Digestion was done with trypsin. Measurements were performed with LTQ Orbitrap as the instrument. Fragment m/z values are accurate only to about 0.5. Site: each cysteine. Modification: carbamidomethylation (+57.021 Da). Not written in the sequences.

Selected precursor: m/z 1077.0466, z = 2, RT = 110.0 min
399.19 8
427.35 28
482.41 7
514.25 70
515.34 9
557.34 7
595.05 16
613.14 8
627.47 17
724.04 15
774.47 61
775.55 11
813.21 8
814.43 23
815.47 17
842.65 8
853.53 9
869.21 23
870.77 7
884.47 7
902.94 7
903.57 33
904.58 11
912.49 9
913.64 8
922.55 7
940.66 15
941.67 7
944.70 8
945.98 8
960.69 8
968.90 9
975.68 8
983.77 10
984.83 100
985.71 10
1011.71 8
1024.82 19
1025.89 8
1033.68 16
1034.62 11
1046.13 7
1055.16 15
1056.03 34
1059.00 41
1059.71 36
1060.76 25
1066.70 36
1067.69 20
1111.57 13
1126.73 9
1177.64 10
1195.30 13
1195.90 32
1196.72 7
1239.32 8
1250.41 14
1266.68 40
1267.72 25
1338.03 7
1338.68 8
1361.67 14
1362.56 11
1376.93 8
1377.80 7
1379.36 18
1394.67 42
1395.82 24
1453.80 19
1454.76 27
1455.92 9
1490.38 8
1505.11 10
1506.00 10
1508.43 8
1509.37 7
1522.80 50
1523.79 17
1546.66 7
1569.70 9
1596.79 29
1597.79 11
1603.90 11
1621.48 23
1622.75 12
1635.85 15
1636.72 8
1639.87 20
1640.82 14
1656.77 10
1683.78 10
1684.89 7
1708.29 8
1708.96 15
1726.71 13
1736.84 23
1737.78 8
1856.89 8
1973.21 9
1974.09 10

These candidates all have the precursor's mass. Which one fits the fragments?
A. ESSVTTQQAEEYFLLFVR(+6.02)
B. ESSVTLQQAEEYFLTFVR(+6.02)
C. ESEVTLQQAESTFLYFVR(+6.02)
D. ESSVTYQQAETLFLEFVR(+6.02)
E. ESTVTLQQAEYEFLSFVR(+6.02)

The answer is E. The b and y ions that match come to 5 for A, 5 for B, 6 for C, 6 for D and 19 for E.

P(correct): 99%
Peak annotations:
  514.25 y4
  774.47 y6
  1522.80 y12
  1394.67 y11
  1266.68 y10
  1066.70 y8
  903.57 y7
  427.35 y3
  1267.72 y10 M+1
  1395.82 y11 M+1
  1736.84 y14
  869.21 y14++
  1639.87 b14
  1067.69 y8 M+1
  627.47 y5
  1523.79 y12 M+1
  1635.85 y13
  1361.67 b12-H2O
  1640.82 b14 M+1
  1726.71 b15
  1622.75 b14-NH3
  775.55 y6 M+1
  904.58 y7 M+1
  1362.56 b12-H2O M+1
  1177.64 y9-H2O
  515.34 y4 M+1
  1636.72 y13 M+1
  399.19 b4-H2O
  1856.89 b16-NH3
  1737.78 y14 M+1